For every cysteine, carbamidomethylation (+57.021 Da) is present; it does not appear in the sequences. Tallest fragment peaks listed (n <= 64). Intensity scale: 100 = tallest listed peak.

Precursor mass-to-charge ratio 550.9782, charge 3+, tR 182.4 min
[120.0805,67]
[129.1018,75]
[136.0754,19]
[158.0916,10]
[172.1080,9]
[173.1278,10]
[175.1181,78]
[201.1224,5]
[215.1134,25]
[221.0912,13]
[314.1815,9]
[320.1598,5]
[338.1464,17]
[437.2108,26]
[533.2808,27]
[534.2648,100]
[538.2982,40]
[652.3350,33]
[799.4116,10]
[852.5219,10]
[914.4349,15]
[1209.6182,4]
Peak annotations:
* 175.1181 = y1
* 120.0805 = imm(F)
* 538.2982 = y4
* 652.3350 = y5
* 136.0754 = imm(Y)
* 914.4349 = y7
* 173.1278 = a2
* 799.4116 = y6
* 158.0916 = y1-NH3
* 852.5219 = b8
* 201.1224 = b2
* 1209.6182 = y10
Putative peptide: LSLKPVVDFNSYLR
Chance of being right: 99%
Mods: none
Formula: C77H123N19O21
Calculated mass: 1649.9141 Da
Matched intensity: 50%
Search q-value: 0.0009
Taxon: Pseudomonas putida
Order not shown by the fragments: L1-S2, L3-K4, P5-V7, S11-L13

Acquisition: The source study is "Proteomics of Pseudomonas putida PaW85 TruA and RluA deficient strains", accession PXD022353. Species sampled: Pseudomonas putida KT2440. Proteolytic enzyme: trypsin. The data come from LTQ Orbitrap XL.